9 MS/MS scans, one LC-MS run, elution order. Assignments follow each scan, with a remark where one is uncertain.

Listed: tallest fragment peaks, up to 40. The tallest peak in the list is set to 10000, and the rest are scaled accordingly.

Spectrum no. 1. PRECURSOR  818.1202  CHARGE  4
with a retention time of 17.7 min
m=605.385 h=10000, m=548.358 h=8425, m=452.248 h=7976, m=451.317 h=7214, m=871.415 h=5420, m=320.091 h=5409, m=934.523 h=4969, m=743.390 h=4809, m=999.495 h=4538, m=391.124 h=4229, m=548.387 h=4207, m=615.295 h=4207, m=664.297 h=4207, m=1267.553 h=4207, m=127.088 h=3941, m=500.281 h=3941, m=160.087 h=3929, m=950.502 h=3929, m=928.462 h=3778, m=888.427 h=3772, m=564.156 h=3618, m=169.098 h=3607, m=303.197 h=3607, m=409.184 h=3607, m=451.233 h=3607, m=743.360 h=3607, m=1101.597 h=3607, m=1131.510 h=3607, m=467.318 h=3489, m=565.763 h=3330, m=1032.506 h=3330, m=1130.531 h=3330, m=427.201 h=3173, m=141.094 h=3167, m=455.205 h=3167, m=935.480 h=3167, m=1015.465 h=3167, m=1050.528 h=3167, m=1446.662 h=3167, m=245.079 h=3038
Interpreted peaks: no assignments
Candidates, best first: none found

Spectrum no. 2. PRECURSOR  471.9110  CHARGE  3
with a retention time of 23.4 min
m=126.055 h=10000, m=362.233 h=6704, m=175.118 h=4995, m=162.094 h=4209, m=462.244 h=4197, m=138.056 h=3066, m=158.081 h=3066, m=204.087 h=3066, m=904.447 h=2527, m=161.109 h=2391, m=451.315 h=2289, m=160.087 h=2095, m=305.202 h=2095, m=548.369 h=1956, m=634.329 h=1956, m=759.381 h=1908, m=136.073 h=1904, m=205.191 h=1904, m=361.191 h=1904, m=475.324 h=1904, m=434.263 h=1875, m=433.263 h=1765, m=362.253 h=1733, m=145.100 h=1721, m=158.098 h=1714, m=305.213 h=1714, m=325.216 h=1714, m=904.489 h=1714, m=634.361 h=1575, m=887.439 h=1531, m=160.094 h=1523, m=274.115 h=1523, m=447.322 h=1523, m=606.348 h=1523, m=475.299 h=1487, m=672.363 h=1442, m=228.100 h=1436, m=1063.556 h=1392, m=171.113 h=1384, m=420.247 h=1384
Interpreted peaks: no assignments
Candidates, best first: no confident match

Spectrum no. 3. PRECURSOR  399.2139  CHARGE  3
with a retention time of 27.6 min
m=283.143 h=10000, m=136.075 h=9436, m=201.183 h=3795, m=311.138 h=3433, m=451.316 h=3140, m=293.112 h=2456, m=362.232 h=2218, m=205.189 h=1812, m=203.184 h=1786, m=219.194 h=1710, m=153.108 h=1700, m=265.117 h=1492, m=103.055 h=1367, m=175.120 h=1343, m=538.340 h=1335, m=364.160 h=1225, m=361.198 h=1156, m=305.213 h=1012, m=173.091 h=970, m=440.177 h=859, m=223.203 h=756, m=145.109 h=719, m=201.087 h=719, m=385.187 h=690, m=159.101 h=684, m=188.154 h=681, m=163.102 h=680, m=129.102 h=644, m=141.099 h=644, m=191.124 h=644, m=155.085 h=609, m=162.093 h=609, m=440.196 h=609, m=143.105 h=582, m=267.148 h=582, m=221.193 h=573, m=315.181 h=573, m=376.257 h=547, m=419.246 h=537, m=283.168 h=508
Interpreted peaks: no assignments
Candidates, best first: no peptide assigned

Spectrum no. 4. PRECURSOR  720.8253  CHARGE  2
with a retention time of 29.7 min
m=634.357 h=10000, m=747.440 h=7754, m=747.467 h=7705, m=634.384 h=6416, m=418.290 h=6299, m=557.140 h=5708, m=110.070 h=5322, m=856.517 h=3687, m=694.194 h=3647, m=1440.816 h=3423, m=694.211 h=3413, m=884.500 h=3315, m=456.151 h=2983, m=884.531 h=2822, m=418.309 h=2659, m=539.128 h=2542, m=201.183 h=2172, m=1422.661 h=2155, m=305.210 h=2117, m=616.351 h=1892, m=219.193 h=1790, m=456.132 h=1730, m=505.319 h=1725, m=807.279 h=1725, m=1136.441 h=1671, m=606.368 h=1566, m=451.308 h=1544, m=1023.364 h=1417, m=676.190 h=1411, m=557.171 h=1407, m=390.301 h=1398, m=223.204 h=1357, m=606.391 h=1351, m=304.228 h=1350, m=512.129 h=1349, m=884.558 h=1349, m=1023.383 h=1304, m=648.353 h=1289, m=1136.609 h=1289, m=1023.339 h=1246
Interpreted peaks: no assignments
Candidates, best first: none found

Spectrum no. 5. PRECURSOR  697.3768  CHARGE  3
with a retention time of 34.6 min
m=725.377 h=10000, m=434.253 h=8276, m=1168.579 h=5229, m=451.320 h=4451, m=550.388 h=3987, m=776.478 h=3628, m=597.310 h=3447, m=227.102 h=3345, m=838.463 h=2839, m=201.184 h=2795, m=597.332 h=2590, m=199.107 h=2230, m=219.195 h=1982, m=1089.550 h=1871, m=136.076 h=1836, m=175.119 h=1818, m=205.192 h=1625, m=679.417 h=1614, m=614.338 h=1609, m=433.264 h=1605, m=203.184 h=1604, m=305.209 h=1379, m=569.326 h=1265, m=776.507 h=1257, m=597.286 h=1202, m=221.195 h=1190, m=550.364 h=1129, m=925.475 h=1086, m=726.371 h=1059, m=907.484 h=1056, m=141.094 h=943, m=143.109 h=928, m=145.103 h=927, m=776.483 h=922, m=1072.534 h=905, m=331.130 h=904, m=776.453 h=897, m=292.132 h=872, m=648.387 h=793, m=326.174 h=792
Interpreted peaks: no assignments
Candidates, best first: no reliable match

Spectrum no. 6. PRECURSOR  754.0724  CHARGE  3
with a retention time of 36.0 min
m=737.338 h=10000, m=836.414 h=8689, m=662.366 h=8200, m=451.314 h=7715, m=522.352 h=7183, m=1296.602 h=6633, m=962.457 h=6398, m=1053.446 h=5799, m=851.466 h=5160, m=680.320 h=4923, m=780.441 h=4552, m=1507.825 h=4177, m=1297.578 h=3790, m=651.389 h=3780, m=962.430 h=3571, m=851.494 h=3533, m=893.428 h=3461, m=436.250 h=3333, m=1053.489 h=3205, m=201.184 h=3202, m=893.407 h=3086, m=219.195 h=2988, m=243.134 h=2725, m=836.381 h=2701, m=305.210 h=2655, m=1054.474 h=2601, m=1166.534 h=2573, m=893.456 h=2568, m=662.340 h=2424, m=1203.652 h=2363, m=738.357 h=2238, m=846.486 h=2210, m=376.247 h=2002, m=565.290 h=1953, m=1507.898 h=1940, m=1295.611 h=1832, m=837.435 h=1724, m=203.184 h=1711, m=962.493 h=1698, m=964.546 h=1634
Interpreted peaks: no assignments
Candidates, best first: no reliable match

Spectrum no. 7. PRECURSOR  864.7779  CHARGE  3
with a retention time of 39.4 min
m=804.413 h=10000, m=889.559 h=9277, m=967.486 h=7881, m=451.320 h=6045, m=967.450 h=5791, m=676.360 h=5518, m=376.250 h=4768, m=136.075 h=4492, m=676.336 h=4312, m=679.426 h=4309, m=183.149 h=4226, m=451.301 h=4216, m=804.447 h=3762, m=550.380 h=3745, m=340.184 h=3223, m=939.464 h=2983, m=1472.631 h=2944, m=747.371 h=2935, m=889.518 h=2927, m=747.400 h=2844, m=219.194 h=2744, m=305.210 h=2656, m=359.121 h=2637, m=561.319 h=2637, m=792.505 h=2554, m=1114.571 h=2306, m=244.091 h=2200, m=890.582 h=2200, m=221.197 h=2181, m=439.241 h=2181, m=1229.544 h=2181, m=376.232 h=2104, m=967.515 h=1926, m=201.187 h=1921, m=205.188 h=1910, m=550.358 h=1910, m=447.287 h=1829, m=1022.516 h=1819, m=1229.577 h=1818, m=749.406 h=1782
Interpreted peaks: no assignments
Candidates, best first: no confident match

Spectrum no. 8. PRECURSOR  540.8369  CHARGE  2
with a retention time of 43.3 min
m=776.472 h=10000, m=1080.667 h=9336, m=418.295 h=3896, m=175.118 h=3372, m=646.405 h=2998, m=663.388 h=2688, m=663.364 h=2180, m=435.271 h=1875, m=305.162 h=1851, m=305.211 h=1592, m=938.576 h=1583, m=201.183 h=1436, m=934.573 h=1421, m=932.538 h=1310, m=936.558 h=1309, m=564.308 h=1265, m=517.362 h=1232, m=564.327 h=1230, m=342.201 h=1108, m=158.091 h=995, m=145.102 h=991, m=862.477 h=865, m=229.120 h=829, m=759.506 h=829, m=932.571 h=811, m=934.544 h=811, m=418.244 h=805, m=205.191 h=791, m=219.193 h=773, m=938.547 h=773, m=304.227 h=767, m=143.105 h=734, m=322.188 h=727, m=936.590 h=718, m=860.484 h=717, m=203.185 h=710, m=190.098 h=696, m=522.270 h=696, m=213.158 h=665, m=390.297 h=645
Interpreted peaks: no assignments
Candidates, best first: no peptide assigned

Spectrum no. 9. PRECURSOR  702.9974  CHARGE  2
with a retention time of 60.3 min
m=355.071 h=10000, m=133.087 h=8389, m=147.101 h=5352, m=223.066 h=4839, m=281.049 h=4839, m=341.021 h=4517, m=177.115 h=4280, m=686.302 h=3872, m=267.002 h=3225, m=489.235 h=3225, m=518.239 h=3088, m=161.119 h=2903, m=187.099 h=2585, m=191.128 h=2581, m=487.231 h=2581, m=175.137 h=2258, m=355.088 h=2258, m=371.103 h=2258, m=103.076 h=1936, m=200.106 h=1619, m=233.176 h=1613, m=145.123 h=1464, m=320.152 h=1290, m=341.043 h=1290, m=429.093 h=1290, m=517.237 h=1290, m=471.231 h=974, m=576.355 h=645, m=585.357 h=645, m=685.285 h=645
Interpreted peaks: no assignments
Candidates, best first: no peptide assigned

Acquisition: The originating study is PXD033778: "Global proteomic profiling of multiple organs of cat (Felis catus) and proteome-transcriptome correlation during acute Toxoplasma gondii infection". Sampled organism(s): Felis catus. Conditions of this sample: time: 7 days post-infection. The sample was digested using trypsin. Which instrument? TripleTOF 5600.